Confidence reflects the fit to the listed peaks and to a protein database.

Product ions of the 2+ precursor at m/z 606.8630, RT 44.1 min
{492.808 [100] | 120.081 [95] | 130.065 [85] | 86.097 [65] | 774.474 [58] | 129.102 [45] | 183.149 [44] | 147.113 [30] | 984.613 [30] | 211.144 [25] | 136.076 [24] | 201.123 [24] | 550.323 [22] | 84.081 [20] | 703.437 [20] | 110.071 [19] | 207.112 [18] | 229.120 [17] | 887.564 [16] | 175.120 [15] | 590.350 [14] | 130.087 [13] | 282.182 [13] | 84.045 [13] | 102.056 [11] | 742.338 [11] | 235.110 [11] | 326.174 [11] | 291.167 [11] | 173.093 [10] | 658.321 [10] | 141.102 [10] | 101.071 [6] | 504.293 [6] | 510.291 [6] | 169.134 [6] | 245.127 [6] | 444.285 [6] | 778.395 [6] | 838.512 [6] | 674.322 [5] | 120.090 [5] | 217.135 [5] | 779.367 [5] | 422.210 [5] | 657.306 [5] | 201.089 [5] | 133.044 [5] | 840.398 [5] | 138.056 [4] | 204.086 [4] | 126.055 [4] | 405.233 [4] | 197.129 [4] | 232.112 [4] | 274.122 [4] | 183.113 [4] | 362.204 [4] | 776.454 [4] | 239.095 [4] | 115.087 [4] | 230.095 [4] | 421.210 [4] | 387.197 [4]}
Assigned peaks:
y1 +K	147.11
y5	590.35
y6 +L	703.44
y7 +A	774.47
y8 +L	887.56
y8++	444.29
y9 +P	984.61
y9++	492.81
y10++ +N(+0.98)	550.32
b2 +IN(+0.98)	229.12
b3 +P	326.17
b5 +LA	510.29
y1-H2O	129.10
y1-NH3	130.09
a2	201.12
internal PL-CO	183.15
internal PL	211.14
internal PLA	282.18
imm E-H2O	84.05
imm K-NH3	84.08
imm L/I	86.10
imm E	102.06
Possible peptides:
1. IN(+0.98)PLALKESVK: confident
Modifications: deamidation on N2; Elemental formula: C55H97N13O17; Mass error: -0.9 ppm; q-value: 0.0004; From protein: Apolipoprotein B-100 (APOB, P04114); Species: Homo sapiens; Observed mass: 1211.711 Da

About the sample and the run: Origin (species): Homo sapiens. Sample details: material: depleted plasma; treatment: adalimumab; clinical group: axial spondyloarthritis, non-responder. Digestion of the proteins employed trypsin. Instrument used: Q Exactive HF.